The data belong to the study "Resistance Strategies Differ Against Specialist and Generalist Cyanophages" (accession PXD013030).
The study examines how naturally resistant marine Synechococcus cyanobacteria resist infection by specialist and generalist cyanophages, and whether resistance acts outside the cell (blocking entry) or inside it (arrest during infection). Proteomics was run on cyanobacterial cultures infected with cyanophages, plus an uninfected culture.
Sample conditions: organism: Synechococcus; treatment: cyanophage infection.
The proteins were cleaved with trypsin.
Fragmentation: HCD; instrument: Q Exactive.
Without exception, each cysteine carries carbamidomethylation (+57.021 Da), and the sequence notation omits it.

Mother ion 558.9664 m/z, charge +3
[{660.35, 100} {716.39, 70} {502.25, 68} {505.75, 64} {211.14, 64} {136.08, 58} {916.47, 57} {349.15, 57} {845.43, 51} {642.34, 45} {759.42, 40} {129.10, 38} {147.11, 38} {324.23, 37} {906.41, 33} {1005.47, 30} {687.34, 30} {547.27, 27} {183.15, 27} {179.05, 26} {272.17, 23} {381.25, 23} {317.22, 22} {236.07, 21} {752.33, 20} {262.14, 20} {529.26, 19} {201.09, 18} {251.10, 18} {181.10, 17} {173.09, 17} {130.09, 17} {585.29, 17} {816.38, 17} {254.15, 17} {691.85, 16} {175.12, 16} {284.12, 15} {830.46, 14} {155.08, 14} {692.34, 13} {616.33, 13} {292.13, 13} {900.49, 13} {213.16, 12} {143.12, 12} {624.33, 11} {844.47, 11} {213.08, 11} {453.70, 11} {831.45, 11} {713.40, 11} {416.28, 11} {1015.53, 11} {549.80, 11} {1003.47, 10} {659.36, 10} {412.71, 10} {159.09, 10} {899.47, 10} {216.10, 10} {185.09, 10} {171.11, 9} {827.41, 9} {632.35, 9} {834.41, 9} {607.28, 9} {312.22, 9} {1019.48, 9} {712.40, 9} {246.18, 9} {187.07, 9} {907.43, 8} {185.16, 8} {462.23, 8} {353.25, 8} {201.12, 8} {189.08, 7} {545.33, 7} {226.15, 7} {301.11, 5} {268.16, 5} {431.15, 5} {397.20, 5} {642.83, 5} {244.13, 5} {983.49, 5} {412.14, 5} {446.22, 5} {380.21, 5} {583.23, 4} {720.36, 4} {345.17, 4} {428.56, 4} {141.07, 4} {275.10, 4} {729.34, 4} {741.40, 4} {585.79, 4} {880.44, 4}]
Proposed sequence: KDTTTIVAEGNEVAVK
Match probability: 99%
Modified residues: none; Precursor error: -3.7 ppm; Backbone bonds with an ion: 14 of 15; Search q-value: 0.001; Order taken from the database: K1-D2
Matched peaks: 129.10 y1-H2O+, 130.09 y1-NH3+, 147.11 y1+, 173.09 b3++, 244.13 b2+, 246.18 y2+, 301.11 internal-EGN, 317.22 y3+, 345.17 b3+, 380.21 b7++, 416.28 y4+, 446.22 b4+, 529.26 b5-H2O+, 545.33 y5+, 547.27 b5+, 632.35 a6+, 642.34 b6-H2O+, 659.36 y6+, 660.35 b6+, 716.39 y7+, 741.40 b7-H2O+, 759.42 b7+, 827.41 y8-H2O+, 830.46 b8+, 845.43 y8+, 916.47 y9+, 1015.53 y10+